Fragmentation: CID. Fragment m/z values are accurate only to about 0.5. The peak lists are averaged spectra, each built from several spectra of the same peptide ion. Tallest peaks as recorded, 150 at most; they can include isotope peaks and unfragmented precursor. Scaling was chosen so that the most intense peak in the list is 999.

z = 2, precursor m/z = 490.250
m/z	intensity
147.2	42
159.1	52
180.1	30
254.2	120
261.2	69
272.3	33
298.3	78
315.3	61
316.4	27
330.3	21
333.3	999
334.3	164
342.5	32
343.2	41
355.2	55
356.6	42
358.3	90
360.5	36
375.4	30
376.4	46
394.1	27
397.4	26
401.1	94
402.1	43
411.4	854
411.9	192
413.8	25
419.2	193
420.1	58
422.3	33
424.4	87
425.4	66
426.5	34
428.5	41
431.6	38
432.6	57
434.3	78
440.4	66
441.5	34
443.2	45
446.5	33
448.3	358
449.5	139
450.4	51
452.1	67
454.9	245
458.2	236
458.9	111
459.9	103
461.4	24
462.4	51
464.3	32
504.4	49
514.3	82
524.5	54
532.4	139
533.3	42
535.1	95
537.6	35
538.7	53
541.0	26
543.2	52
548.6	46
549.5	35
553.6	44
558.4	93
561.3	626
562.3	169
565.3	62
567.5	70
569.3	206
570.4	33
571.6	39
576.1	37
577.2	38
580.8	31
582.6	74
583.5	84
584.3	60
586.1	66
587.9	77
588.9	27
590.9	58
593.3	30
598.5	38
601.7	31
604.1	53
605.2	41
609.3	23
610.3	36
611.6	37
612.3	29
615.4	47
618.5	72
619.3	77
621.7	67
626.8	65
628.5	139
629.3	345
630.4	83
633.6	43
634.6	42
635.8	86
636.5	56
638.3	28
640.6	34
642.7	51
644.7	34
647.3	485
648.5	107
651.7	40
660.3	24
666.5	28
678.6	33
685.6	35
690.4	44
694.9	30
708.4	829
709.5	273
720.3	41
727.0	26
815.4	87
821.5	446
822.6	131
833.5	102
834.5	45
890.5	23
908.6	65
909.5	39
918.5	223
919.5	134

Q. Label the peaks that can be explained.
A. y1 147.2; y2 333.3; y3 448.3; y4 561.3; y5 708.4; y6 821.5; y6(2+) 411.4; y7 908.6; y7(2+) 454.9; b4 419.2; b5 532.4; b6 647.3; b7 833.5; b3-18 254.2; b4-18 401.1; b5-18 514.3; b6-18 629.3; b7-18 815.4; b4 isotope 420.1; b5 isotope 533.3; y4 isotope 562.3; b6-18 isotope 630.4; y5 isotope 709.5; y6 isotope 822.6; b7 isotope 834.5; y7 isotope 909.5

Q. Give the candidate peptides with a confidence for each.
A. ASIM[Oxidation]LDWK - near certain

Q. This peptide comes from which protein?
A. C-22 sterol desaturase ERG5 (erg5, O13820), residues 478 to 485.

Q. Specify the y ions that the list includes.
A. y1, y2, y3, y4, y5, y6 and y7.